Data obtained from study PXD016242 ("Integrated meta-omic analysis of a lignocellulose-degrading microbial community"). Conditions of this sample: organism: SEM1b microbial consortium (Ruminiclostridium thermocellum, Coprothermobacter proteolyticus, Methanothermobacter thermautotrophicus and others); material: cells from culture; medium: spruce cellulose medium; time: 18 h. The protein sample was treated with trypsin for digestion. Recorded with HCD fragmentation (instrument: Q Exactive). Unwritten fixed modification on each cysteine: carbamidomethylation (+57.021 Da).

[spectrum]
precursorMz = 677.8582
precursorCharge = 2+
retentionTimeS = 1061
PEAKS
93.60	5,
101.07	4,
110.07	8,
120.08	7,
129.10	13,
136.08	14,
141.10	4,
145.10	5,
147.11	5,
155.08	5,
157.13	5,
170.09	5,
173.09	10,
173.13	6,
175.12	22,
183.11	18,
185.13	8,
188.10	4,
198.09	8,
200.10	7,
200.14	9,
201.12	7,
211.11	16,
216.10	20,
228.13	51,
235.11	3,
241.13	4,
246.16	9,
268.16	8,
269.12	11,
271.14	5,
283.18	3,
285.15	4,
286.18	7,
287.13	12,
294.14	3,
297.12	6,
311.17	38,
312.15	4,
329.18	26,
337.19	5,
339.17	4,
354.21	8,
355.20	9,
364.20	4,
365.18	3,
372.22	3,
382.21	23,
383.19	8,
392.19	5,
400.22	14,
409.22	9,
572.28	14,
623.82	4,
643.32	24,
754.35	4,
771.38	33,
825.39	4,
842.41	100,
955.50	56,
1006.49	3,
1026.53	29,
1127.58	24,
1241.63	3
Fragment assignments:
mz,ion
175.12,y1 +R
246.16,y2 +A
409.22,y3 +Y
572.28,y4 +Y
643.32,y5 +A
771.38,y6 +Q
842.41,y7 +A
955.50,y8 +I
1026.53,y9 +A
1127.58,y10 +T
1241.63,y11 +N
228.13,b2 +LN
329.18,b3 +T
400.22,b4 +A
392.19,y3-NH3
754.35,y6-NH3
825.39,y7-NH3
211.11,b2-NH3
311.17,b3-H2O
312.15,b3-NH3
382.21,b4-H2O
383.19,b4-NH3
200.14,a2
372.22,a4
145.10,int TA-CO
155.08,int TA-H2O
157.13,int AI-CO
173.09,int TA
185.13,int AI
188.10,int NT-CO
198.09,int NT-H2O
200.10,int AQ
216.10,int NT
235.11,int AY
268.16,int TAI-H2O
269.12,int NTA-H2O
271.14,int AQA
286.18,int TAI
287.13,int NTA
101.07,Imm-Q
136.08,Imm-Y
Assignment: LNTAIAQAYYAR
Probability: 0.99
Alternatives: none in contention
Formula: C61H95N17O18; Calculated monoisotopic mass: 1353.7041 Da; Share of listed intensity explained: 83%; Bonds covered: 11 of 11; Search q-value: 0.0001; Protein's organism: Methanothermobacter thermautotrophicus; Order not fixed by the main ion series: none